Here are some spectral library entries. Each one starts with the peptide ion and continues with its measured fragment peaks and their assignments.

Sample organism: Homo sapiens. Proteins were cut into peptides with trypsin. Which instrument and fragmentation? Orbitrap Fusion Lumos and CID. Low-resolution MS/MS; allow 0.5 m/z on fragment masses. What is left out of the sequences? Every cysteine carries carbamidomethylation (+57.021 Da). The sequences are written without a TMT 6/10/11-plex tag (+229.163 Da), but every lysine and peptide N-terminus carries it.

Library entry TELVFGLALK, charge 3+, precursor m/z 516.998
214.08(2); 242.16(1); 328.43(4); 337.30(6); 356.81(5); 365.73(32) <y5^2>; 366.33(2); 376.32(16) <y1>
410.32(2) <b5^2>; 413.39(3); 422.32(14); 438.84(2); 489.44(16) <y2>; 496.16(2); 502.41(17); 505.08(5)
507.97(3); 508.86(3); 511.07(100) <precursor-H2O^3>; 511.94(1); 521.91(4) <b8-H2O^2>; 530.85(8) <b8^2>; 572.48(1); 575.40(2)
578.42(6) <b9-H2O^2>; 587.39(3) <b9^2>; 590.48(1); 593.40(6); 688.47(2); 706.47(32); 707.48(3); 712.48(2)
730.53(22) <y5>; 731.48(2) <y5+i>; 819.60(23) <b5>; 820.62(3) <b5+i>; 843.62(3); 876.62(1) <b6>
Chance of being right: 99%